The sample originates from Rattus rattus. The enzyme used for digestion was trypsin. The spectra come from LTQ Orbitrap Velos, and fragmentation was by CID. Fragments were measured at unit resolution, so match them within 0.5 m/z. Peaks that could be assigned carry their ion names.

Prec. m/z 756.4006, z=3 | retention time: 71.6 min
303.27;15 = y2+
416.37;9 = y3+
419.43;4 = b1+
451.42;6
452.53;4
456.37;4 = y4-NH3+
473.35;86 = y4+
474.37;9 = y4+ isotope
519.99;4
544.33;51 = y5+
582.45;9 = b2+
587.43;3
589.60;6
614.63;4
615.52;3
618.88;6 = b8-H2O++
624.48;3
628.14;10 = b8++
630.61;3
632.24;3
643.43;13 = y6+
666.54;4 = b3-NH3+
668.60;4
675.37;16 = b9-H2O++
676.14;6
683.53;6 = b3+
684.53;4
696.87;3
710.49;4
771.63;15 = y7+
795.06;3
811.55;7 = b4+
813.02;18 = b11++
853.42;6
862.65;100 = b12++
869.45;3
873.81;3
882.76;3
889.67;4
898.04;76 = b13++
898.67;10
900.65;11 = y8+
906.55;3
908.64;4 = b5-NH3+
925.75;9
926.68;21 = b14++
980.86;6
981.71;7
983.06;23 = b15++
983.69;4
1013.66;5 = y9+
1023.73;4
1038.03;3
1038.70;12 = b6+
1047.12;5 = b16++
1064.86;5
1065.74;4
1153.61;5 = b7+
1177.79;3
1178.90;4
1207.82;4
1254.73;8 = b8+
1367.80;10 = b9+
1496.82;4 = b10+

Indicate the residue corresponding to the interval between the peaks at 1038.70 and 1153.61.
The residue mass of aspartate (D) is 115.03, which matches the gap of 114.91.

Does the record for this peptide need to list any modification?
The answer is yes: an iTRAQ 8-plex tag on the N-terminus.

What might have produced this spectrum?
(+304.21)-NYTQNIDTLEQVAGIQR - 0.99

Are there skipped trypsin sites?
None present.